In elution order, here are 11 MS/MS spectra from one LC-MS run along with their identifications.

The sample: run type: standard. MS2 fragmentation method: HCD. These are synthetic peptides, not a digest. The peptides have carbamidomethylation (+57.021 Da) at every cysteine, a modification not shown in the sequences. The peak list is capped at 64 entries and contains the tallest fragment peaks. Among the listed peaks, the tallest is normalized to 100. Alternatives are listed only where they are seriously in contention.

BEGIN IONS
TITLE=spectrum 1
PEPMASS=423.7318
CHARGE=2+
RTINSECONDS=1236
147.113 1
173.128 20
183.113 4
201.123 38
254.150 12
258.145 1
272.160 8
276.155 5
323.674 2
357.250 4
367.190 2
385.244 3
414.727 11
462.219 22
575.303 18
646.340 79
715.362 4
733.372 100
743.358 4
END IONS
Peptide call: ISALGEEK (0.99)
Error: -0.5 ppm | Explained intensity: 99% | Observed mass: 845.449 Da
Peak annotations: 147.113 (y(1)), 173.128 (a(2)), 183.113 (b(2)-H2O), 201.123 (b(2)), 254.150 (b(3)-H2O), 258.145 (y(2)-H2O), 272.160 (b(3)), 276.155 (y(2)), 323.674 (y(6) 2+), 357.250 (a(4)), 367.190 (y(7) 2+), 385.244 (b(4)), 414.727 (p-H2O 2+), 462.219 (y(4)), 575.303 (y(5)), 646.340 (y(6)), 715.362 (y(7)-H2O), 733.372 (y(7))

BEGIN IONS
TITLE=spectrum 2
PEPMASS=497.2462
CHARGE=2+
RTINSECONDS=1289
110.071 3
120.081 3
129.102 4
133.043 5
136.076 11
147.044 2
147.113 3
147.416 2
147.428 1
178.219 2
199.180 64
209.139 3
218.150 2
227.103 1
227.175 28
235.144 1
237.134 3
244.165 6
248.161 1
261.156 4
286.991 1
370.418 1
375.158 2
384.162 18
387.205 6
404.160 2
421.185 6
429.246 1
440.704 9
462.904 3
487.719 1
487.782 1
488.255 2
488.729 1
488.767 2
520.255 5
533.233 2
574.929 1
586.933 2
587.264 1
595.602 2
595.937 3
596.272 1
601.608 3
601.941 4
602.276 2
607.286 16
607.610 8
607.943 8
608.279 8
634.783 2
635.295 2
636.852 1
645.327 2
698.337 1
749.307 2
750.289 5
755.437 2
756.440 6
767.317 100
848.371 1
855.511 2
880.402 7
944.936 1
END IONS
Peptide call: LICSVCNK (0.99)
Error: -0.5 ppm | Explained intensity: 70% | Observed mass: 992.478 Da
Peak annotations: 129.102 (y(1)-H2O), 133.043 (imm(C(cam))), 147.113 (y(1)), 199.180 (a(2)), 227.175 (b(2)), 261.156 (y(2)), 375.158 (y(6)-H2O 2+), 384.162 (y(6) 2+), 387.205 (b(3)), 404.160 (y(3)-NH3), 421.185 (y(3)), 440.704 (y(7) 2+), 488.729 (p-NH3 2+), 520.255 (y(4)), 607.286 (y(5)), 749.307 (y(6)-H2O), 750.289 (y(6)-NH3), 767.317 (y(6)), 880.402 (y(7))

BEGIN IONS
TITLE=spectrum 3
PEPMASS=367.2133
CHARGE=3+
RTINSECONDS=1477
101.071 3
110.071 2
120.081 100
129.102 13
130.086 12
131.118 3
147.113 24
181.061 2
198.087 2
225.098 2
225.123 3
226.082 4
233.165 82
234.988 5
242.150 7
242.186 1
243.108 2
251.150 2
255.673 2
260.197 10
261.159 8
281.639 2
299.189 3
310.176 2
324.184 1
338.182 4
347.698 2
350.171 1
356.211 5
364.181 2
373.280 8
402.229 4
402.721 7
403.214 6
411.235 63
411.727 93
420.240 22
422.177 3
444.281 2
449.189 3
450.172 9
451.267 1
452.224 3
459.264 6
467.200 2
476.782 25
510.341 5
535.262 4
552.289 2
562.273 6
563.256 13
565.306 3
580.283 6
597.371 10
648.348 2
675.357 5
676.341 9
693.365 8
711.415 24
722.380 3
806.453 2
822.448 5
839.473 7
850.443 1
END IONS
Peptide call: FIQNSHLIK (0.99)
Error: -0.5 ppm | Explained intensity: 81% | Observed mass: 1098.618 Da
Peak annotations: 101.071 (imm(Q)), 110.071 (imm(H)), 120.081 (imm(F)), 129.102 (y(1)-H2O), 130.086 (y(1)-NH3), 147.113 (y(1)), 225.098 (internal-SH), 233.165 (a(2)), 242.150 (internal-IQ), 242.186 (y(2)-H2O), 243.108 (internal-QN), 251.150 (internal-HL), 255.673 (y(4) 2+), 260.197 (y(2)), 261.159 (b(2)), 299.189 (y(5) 2+), 338.182 (internal-SHL), 347.698 (y(6)-NH3 2+), 356.211 (y(6) 2+), 364.181 (b(6) 2+), 373.280 (y(3)), 411.235 (y(7)-H2O 2+), 411.727 (y(7)-NH3 2+), 420.240 (y(7) 2+), 451.267 (internal-SHLI), 452.224 (internal-NSHL), 467.200 (internal-QNSH), 476.782 (y(8) 2+), 510.341 (y(4)), 597.371 (y(5)), 711.415 (y(6)), 822.448 (y(7)-NH3), 839.473 (y(7))

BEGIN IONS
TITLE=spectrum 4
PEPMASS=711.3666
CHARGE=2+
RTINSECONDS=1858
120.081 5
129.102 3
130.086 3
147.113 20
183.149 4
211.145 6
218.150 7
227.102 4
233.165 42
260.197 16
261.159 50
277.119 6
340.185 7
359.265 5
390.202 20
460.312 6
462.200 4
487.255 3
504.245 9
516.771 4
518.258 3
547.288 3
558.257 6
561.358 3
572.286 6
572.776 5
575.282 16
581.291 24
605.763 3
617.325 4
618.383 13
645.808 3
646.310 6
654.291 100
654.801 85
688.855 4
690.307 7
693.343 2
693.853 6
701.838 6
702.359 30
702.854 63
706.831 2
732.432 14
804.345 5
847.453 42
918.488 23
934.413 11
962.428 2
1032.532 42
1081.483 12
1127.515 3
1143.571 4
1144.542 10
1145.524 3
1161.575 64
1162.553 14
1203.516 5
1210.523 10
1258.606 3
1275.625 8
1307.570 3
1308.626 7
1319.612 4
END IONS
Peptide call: IFENADNGTTVIK (0.99)
Error: -0.8 ppm | Explained intensity: 64% | Observed mass: 1420.719 Da
Peak annotations: 120.081 (imm(F)), 129.102 (y(1)-H2O), 130.086 (y(1)-NH3), 147.113 (y(1)), 233.165 (a(2)), 260.197 (y(2)), 261.159 (b(2)), 277.119 (internal-FE), 359.265 (y(3)), 390.202 (b(3)), 460.312 (y(4)), 462.200 (internal-FENA), 504.245 (b(4)), 516.771 (y(10) 2+), 547.288 (a(5)), 558.257 (b(5)-NH3), 561.358 (y(5)), 572.286 (y(11)-H2O 2+), 572.776 (y(11)-NH3 2+), 575.282 (b(5)), 581.291 (y(11) 2+), 618.383 (y(6)), 646.310 (y(12)-NH3 2+), 690.307 (b(6)), 702.359 (p-H2O 2+), 702.854 (p-NH3 2+), 732.432 (y(7)), 804.345 (b(7)), 847.453 (y(8)), 918.488 (y(9)), 962.428 (b(9)), 1032.532 (y(10)), 1143.571 (y(11)-H2O), 1161.575 (y(11)), 1258.606 (b(12)-NH3), 1275.625 (b(12))

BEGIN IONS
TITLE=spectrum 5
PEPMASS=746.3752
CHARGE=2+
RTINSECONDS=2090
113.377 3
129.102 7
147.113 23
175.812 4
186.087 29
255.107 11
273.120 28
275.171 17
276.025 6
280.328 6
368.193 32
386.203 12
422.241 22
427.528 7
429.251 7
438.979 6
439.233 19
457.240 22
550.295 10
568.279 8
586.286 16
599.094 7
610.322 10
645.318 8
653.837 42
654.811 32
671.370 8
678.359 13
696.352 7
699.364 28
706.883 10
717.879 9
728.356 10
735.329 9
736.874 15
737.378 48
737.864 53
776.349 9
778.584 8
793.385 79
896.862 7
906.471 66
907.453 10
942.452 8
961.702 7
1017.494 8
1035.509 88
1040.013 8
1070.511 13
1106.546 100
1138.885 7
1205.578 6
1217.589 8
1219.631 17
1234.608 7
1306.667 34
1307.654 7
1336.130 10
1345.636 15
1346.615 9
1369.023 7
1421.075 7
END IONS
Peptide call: GQSLAEIDQQFQK (0.99)
Error: -0.5 ppm | Explained intensity: 79% | Observed mass: 1490.736 Da
Peak annotations: 129.102 (y(1)-H2O), 147.113 (y(1)), 186.087 (b(2)), 255.107 (b(3)-H2O), 273.120 (b(3)), 275.171 (y(2)), 368.193 (b(4)-H2O), 386.203 (b(4)), 422.241 (y(3)), 439.233 (b(5)-H2O), 457.240 (b(5)), 550.295 (y(4)), 568.279 (b(6)-H2O), 586.286 (b(6)), 610.322 (y(10) 2+), 645.318 (y(11)-NH3 2+), 653.837 (y(11) 2+), 671.370 (a(7)), 678.359 (y(5)), 699.364 (b(7)), 737.378 (p-H2O 2+), 737.864 (p-NH3 2+), 776.349 (y(6)-NH3), 793.385 (y(6)), 906.471 (y(7)), 942.452 (b(9)), 1017.494 (y(8)-H2O), 1035.509 (y(8)), 1070.511 (b(10)), 1106.546 (y(9)), 1217.589 (b(11)), 1219.631 (y(10)), 1306.667 (y(11)), 1345.636 (b(12))

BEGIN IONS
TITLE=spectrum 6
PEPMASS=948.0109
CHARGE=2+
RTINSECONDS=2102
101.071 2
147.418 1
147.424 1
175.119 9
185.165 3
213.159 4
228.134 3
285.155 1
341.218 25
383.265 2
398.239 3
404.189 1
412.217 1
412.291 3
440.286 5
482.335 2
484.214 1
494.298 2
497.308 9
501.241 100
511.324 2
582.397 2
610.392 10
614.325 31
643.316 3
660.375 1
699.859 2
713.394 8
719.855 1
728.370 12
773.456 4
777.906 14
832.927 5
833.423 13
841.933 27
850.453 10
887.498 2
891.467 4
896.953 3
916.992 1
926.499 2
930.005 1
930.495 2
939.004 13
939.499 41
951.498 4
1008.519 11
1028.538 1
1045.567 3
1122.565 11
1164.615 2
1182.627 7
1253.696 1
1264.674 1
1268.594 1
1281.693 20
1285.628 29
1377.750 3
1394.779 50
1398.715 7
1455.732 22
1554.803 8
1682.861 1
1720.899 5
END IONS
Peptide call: LVQVGIYNGTHVIPNDR (0.99)
Error: +0.6 ppm | Explained intensity: 96% | Observed mass: 1894.007 Da
Peak annotations: 101.071 (imm(Q)), 175.119 (y(1)), 185.165 (a(2)), 213.159 (b(2)), 228.134 (internal-VQ), 285.155 (internal-QVG), 341.218 (b(3)), 398.239 (internal-QVGI), 404.189 (y(3)), 412.291 (a(4)), 440.286 (b(4)), 484.214 (y(4)-NH3), 497.308 (b(5)), 501.241 (y(4)), 582.397 (a(6)), 610.392 (b(6)), 614.325 (y(5)), 643.316 (y(11) 2+), 699.859 (y(12) 2+), 713.394 (y(6)), 719.855 (y(13)-NH3 2+), 728.370 (y(13) 2+), 773.456 (b(7)), 777.906 (y(14) 2+), 832.927 (y(15)-H2O 2+), 833.423 (y(7)-NH3), 841.933 (y(15) 2+), 850.453 (y(7)), 887.498 (b(8)), 891.467 (y(16) 2+), 939.004 (p-H2O 2+), 939.499 (p-NH3 2+), 951.498 (y(8)), 1008.519 (y(9)), 1028.538 (b(10)-NH3), 1045.567 (b(10)), 1122.565 (y(10)), 1164.615 (b(11)-H2O), 1182.627 (b(11)), 1253.696 (a(12)), 1264.674 (b(12)-NH3), 1268.594 (y(11)-NH3), 1281.693 (b(12)), 1285.628 (y(11)), 1377.750 (b(13)-NH3), 1394.779 (b(13)), 1398.715 (y(12)), 1455.732 (y(13)), 1554.803 (y(14)), 1682.861 (y(15)), 1720.899 (b(16))

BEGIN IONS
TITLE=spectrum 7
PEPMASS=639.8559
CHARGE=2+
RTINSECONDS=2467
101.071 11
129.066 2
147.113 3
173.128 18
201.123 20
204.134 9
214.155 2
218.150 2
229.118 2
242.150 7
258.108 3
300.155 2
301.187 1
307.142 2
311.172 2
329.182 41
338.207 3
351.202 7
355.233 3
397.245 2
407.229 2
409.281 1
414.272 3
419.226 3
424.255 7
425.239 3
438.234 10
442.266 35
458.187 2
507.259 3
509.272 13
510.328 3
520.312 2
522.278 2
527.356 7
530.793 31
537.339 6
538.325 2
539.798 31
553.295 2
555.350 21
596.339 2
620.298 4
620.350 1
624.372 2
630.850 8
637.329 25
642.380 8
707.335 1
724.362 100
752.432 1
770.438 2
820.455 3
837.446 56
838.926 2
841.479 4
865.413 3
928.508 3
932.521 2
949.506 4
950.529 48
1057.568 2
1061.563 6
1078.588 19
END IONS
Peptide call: SLQLLSQASFGK (0.99)
Error: -0.6 ppm | Explained intensity: 93% | Observed mass: 1277.697 Da
Peak annotations: 101.071 (imm(Q)), 147.113 (y(1)), 173.128 (a(2)), 201.123 (b(2)), 204.134 (y(2)), 214.155 (internal-LQ-CO), 242.150 (internal-LQ), 301.187 (a(3)), 311.172 (b(3)-H2O), 329.182 (b(3)), 351.202 (y(3)), 355.233 (internal-LQL), 414.272 (a(4)), 419.226 (y(8) 2+), 424.255 (b(4)-H2O), 425.239 (b(4)-NH3), 438.234 (y(4)), 442.266 (b(4)), 509.272 (y(5)), 527.356 (a(5)), 530.793 (y(10)-H2O 2+), 537.339 (b(5)-H2O), 538.325 (b(5)-NH3), 539.798 (y(10) 2+), 555.350 (b(5)), 596.339 (y(11) 2+), 620.298 (y(6)-NH3), 624.372 (b(6)-H2O), 630.850 (p-H2O 2+), 637.329 (y(6)), 642.380 (b(6)), 707.335 (y(7)-NH3), 724.362 (y(7)), 752.432 (b(7)-H2O), 770.438 (b(7)), 837.446 (y(8)), 841.479 (b(8)), 928.508 (b(9)), 932.521 (y(9)-H2O), 950.529 (y(9)), 1057.568 (b(10)-H2O), 1061.563 (y(10)-NH3), 1078.588 (y(10))

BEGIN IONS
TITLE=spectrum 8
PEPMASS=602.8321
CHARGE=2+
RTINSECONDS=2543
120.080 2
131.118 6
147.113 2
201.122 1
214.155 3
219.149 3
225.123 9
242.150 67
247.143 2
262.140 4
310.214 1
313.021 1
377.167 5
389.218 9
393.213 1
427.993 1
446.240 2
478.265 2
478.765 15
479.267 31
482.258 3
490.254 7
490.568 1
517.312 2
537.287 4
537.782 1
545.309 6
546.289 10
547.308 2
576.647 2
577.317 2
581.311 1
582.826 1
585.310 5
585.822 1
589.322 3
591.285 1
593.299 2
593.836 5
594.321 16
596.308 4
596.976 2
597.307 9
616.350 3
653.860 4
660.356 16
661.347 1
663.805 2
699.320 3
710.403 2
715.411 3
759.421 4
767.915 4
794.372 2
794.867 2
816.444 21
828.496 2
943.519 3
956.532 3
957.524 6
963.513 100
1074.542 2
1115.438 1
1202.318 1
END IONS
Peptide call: LQFGVAVIDDK (0.99)
Error: -0.2 ppm | Explained intensity: 69% | Observed mass: 1203.650 Da
Peak annotations: 120.080 (imm(F)), 147.113 (y(1)), 214.155 (a(2)), 225.123 (b(2)-NH3), 242.150 (b(2)), 262.140 (y(2)), 377.167 (y(3)), 389.218 (b(3)), 446.240 (b(4)), 482.258 (y(9) 2+), 490.254 (y(4)), 517.312 (a(5)), 537.287 (y(10)-H2O 2+), 537.782 (y(10)-NH3 2+), 545.309 (b(5)), 546.289 (y(10) 2+), 589.322 (y(5)), 594.321 (p-NH3 2+), 616.350 (b(6)), 660.356 (y(6)), 715.411 (b(7)), 759.421 (y(7)), 816.444 (y(8)), 828.496 (b(8)), 943.519 (b(9)), 963.513 (y(9)), 1074.542 (y(10)-NH3)

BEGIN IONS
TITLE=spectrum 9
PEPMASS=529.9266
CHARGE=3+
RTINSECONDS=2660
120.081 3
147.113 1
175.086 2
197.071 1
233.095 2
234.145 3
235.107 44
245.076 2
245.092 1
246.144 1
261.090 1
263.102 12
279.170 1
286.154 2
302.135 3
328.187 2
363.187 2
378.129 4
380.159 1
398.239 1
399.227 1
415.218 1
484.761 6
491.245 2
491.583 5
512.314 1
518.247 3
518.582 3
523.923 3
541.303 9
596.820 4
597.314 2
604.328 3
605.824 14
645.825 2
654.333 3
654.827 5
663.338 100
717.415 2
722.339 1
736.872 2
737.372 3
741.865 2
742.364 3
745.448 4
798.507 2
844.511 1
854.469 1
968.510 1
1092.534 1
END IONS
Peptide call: DFDELNHILQESK (0.99)
Error: +0.2 ppm | Explained intensity: 85% | Observed mass: 1586.758 Da
Peak annotations: 120.081 (imm(F)), 147.113 (y(1)), 234.145 (y(2)), 235.107 (a(2)), 245.076 (internal-DE), 245.092 (b(2)-H2O), 263.102 (b(2)), 363.187 (y(3)), 378.129 (b(3)), 484.761 (y(8) 2+), 491.245 (y(4)), 491.583 (y(12) 3+), 523.923 (p-H2O 3+), 541.303 (y(9) 2+), 596.820 (y(10)-H2O 2+), 597.314 (y(10)-NH3 2+), 604.328 (y(5)), 605.824 (y(10) 2+), 654.333 (y(11)-H2O 2+), 654.827 (y(11)-NH3 2+), 663.338 (y(11) 2+), 717.415 (y(6)), 736.872 (y(12) 2+), 737.372 (y(12) 2+ 13C), 854.469 (y(7)), 968.510 (y(8))

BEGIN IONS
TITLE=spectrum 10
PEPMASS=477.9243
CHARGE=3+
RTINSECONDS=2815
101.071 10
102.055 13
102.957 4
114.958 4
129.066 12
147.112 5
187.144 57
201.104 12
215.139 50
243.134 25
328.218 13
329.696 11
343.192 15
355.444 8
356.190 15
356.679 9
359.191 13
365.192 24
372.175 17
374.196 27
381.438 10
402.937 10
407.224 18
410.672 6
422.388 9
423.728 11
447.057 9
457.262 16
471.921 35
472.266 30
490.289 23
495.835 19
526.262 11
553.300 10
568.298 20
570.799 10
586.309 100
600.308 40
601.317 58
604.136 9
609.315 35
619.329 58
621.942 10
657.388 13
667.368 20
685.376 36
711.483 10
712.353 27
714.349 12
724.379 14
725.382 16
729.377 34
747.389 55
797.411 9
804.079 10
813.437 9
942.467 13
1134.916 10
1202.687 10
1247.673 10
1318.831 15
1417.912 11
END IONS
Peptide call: TLLEEVQELETK (0.99)
Error: +0.4 ppm | Explained intensity: 66% | Observed mass: 1430.751 Da
Peak annotations: 101.071 (imm(Q)), 102.055 (imm(E)), 147.112 (y(1)), 187.144 (a(2)), 215.139 (b(2)), 243.134 (internal-LE), 328.218 (b(3)), 359.191 (y(3)-H2O), 365.192 (y(6)-H2O 2+), 372.175 (internal-LEE), 374.196 (y(6) 2+), 423.728 (y(7) 2+), 457.262 (b(4)), 471.921 (p-H2O 3+), 490.289 (y(4)), 568.298 (b(5)-H2O), 586.309 (b(5)), 600.308 (y(10)-H2O 2+), 601.317 (y(5)-H2O), 609.315 (y(10) 2+), 619.329 (y(5)), 667.368 (b(6)-H2O), 685.376 (b(6)), 729.377 (y(6)-H2O), 747.389 (y(6)), 813.437 (b(7)), 942.467 (b(8))

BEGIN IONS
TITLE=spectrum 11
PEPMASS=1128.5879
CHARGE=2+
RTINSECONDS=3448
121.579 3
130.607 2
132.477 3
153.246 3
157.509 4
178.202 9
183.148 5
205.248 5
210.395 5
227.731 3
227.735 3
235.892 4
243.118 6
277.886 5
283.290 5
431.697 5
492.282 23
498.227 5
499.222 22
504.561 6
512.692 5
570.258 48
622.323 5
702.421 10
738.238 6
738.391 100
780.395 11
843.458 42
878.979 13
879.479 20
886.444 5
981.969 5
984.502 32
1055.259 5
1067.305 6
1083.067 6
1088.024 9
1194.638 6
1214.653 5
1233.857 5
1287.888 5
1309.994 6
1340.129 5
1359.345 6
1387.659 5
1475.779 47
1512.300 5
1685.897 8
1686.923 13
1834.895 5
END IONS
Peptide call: ECPLAPLPPSPLPPSVDDNLK (0.90)
Error: +4.6 ppm | Explained intensity: 51% | Observed mass: 2255.161 Da
Peak annotations: 492.282 (internal-PLPPS), 738.391 (y(14) 2+), 843.458 (y(16) 2+), 878.979 (y(17) 2+), 879.479 (y(17) 2+ 13C), 984.502 (y(9)), 1194.638 (y(11)), 1475.779 (y(14)), 1685.897 (y(16))